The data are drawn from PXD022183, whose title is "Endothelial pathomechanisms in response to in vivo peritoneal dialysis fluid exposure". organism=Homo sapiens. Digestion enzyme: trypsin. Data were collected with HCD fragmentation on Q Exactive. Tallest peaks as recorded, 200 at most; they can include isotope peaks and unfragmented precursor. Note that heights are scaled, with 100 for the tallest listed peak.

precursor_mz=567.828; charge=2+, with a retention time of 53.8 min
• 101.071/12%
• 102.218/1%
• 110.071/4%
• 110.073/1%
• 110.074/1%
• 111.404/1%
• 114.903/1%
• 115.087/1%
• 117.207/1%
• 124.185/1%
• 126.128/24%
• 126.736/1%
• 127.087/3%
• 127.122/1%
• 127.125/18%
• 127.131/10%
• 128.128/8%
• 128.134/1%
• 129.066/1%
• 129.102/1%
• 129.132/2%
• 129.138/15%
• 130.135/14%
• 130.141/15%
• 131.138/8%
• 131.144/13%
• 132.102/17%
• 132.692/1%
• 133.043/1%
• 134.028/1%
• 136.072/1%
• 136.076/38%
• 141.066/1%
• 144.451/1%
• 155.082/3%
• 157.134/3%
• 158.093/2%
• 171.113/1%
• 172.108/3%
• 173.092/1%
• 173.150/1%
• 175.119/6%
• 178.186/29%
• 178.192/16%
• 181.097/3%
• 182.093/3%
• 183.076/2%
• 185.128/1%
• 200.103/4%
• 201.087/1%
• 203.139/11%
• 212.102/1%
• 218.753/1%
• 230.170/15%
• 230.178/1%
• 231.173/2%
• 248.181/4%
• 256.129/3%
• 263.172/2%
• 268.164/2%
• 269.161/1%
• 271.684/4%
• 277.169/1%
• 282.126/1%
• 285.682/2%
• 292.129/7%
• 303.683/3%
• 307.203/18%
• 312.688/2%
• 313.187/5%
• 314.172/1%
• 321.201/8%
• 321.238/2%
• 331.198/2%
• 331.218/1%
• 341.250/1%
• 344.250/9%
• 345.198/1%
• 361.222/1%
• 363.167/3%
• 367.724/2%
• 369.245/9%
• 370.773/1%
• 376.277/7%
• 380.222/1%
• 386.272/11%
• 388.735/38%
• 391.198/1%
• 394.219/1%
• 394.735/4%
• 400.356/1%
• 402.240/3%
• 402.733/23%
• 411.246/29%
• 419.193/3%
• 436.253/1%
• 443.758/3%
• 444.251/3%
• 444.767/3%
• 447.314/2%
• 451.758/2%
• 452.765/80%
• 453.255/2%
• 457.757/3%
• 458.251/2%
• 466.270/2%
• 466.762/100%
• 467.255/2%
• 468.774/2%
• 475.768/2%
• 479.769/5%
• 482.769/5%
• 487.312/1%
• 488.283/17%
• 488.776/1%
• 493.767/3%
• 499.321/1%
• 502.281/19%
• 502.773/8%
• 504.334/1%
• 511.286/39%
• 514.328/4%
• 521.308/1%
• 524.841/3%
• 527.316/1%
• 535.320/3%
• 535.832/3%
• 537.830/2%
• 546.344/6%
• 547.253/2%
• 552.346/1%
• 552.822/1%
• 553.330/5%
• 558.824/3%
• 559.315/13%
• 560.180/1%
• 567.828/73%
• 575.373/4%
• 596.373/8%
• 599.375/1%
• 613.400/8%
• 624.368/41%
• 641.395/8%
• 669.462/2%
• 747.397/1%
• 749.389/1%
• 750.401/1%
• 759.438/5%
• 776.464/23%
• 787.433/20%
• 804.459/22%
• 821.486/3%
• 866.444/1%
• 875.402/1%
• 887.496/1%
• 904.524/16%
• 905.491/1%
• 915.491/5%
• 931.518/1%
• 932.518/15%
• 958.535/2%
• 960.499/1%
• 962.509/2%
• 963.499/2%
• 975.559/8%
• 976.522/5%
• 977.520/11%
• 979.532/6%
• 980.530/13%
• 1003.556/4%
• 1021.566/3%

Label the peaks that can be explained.
466.762: b6 2+
567.828: parent 2+
624.368: b4-NH3
136.076: Imm-Y
126.128: reporter ion
402.733: b5 2+
776.464: a5
804.459: b5
787.433: b5-NH3
502.281: b7 2+
127.125: reporter ion
132.102: y1
904.524: a6
129.138: reporter ion
130.141: reporter ion
932.518: b6
230.170: cleaved tag
130.135: reporter ion
559.315: parent-NH3 2+
131.144: reporter ion
101.071: Imm-Q
386.272: b1
203.139: y2
127.131: reporter ion
613.400: a4
321.201: b4 2+
131.138: reporter ion
641.395: b4
975.559: a7
128.128: reporter ion
313.187: y3-H2O
553.330: b3-NH3
915.491: b6-NH3
1003.556: b7
493.767: b7-NH3 2+
558.824: parent-H2O 2+
256.129: int(PSA)
457.757: b6-H2O 2+
419.193: int(PSAY)
363.167: int(AYQ)
331.198: y3
458.251: b6-NH3 2+
547.253: int(PSAYQ)
129.132: reporter ion
312.688: b4-NH3 2+
231.173: cleaved tag 13C
552.346: b3-H2O
394.219: b5-NH3 2+
314.172: y3-NH3
185.128: y2-H2O
749.389: y7
127.122: reporter ion
128.134: reporter ion

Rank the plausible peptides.
[+229.1629]-RPSAYQAL
Match confidence: 90%